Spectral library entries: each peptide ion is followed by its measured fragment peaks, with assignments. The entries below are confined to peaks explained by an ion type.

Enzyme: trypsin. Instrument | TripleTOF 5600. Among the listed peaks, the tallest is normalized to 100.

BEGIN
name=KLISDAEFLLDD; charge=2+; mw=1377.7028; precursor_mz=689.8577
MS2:
120.081(19) [F immonium]
134.045(6) [y1]
231.060(5) [y2-H2O]
249.074(34) [y2]
342.201(7) [internal LLD]
355.272(11) [b3]
362.155(14) [y3]
475.241(10) [y4]
489.271(7) [internal FLLD]
557.333(5) [b5]
623.346(11) [b11²⁺]
628.374(8) [b6]
739.404(5) [b7-H2O]
740.378(4) [b7-NH3]
757.407(34) [b7]
886.452(5) [b8-H2O]
904.474(66) [b8]
999.549(8) [b9-H2O]
1017.566(100) [b9]
1130.643(48) [b10]
1245.670(2) [b11]
1378.718(59) [precursor]
END
Estimated probability: 0.99

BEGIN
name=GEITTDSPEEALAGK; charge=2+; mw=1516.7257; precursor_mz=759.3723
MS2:
187.075(49) [b2]
204.134(39) [y2]
272.165(29) [a3]
275.171(49) [y3]
388.259(29) [y4]
484.235(69) [b5-H2O]
666.343(39) [y13²⁺]
750.365(78) [precursor-H2O²⁺]
814.430(49) [y8]
901.463(99) [y9]
998.493(29) [y10-H2O]
1016.479(100) [y10]
1218.591(98) [y12]
1314.616(39) [b13]
END
Estimated probability: 0.99

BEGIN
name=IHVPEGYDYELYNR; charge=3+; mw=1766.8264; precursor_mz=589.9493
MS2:
110.073(18) [H immonium]
136.076(100) [Y immonium]
175.118(21) [y1]
193.097(5) [internal GY-CO]
221.093(8) [internal GY]
251.153(54) [b2]
265.116(12) [internal YE-CO]
272.136(12) [y2-NH3]
284.124(15) [internal PEG]
289.161(27) [y2]
293.114(12) [internal YE]
332.214(6) [b3-H2O]
350.220(68) [b3]
429.215(12) [y6²⁺]
435.200(6) [y3-NH3]
447.185(9) [internal PEGY]
452.227(74) [y3]
562.211(37) [internal PEGYD]
565.309(83) [y4]
576.320(10) [b5]
602.261(10) [b10²⁺]
633.335(19) [b6]
661.279(15) [y10²⁺]
676.347(8) [y5-H2O]
694.349(49) [y5]
796.395(15) [b7]
797.374(11) [b13²⁺]
857.409(32) [y6]
911.425(48) [b8]
972.433(18) [y7]
1074.473(16) [b9]
1175.500(3) [y9-NH3]
1192.521(6) [y9]
1203.521(22) [b10]
END
Estimated probability: 0.99

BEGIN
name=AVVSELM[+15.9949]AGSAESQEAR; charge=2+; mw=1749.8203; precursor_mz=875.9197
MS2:
246.155(9) [y2]
270.181(23) [b3]
375.197(18) [y3]
468.251(18) [b5-H2O]
486.259(14) [b5]
590.292(36) [y5]
599.344(17) [b6]
719.341(23) [y6]
746.383(23) [b7]
817.405(14) [b8]
934.429(100) [y9]
943.442(14) [b10-H2O]
1005.473(91) [y10]
1152.498(59) [y11]
1265.567(82) [y12]
1394.631(9) [y13]
1481.671(9) [y14]
END
Estimated probability: 0.99

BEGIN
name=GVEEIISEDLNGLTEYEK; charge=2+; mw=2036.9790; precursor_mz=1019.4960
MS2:
157.098(1) [b2]
259.093(3) [internal EE]
276.160(1) [y2]
286.139(2) [b3]
354.165(2) [internal EEI-H2O]
372.177(2) [internal EEI]
415.184(5) [b4]
439.221(9) [y3]
500.272(4) [a5]
510.256(2) [b5-H2O]
528.266(13) [b5]
568.262(4) [y4]
623.341(3) [b6-H2O]
641.350(8) [b6]
669.308(12) [y5]
710.367(2) [b7-H2O]
728.381(3) [b7]
782.385(2) [y6]
839.417(13) [y7]
953.453(11) [y8]
972.444(4) [b9]
1010.508(16) [precursor-H2O²⁺]
1010.994(8) [precursor-NH3²⁺]
1066.542(6) [y9]
1067.511(2) [b10-H2O]
1164.551(2) [y10-NH3]
1181.577(11) [y10]
1199.590(4) [b11]
1256.623(1) [b12]
1293.607(2) [y11-NH3]
1310.603(10) [y11]
1369.670(4) [b13]
1379.625(1) [y12-H2O]
1397.647(31) [y12]
1470.730(4) [b14]
1493.728(2) [y13-NH3]
1510.725(13) [y13]
1599.760(2) [b15]
1762.837(2) [b16]
1891.844(1) [b17]
2037.986(100) [precursor]
END
Estimated probability: 0.99